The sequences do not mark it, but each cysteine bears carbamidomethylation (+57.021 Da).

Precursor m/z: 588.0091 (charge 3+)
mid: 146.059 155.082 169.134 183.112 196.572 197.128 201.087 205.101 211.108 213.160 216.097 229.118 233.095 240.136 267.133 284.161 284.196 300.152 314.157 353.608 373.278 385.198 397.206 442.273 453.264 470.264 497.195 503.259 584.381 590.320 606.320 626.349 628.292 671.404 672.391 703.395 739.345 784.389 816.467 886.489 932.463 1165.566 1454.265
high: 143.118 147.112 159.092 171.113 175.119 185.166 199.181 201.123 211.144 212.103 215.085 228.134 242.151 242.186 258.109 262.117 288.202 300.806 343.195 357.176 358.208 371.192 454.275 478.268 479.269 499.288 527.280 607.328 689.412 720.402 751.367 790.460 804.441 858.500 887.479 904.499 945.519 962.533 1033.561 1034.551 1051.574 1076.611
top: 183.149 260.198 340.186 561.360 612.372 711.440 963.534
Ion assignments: {"y2": 260.198, "y3": 373.278, "y5": 561.360, "y6": 689.412, "y7": 790.460, "y8": 904.499, "y9": 1051.574, "b2": 242.186, "b4": 442.273, "b5": 499.288, "b6": 612.372, "b7": 711.440, "b8": 858.500, "y6-H2O": 671.404, "y6-NH3": 672.391, "y8-H2O": 886.489, "y8-NH3": 887.479, "y9-H2O": 1033.561, "y9-NH3": 1034.551, "y15-NH3(2+)": 816.467, "b9-NH3(2+)": 478.268, "a6": 584.381, "internal AEG": 258.109, "internal AEGI": 371.192}
Leading candidate: IKAEGIVFNTQSTIKL [near certain]
Mods: none; Calculated monoisotopic mass: 1761.0036 Da; Precursor mass error: +1.0 ppm; Matched intensity: 33%; Observed mass: 1761.005 Da

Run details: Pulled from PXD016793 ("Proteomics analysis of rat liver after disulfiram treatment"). This sample is of Rattus norvegicus origin. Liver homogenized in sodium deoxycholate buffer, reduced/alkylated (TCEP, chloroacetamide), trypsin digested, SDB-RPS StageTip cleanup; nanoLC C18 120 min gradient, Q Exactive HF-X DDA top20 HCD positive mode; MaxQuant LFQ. Conditions of this sample: strain: Sprague-Dawley; material: liver; treatment: none (standard diet alone); dose: 0 mg/kg body weight; medium: standard diet; time: 12 weeks. The protein sample was treated with trypsin for digestion. Fragmentation was carried out by HCD.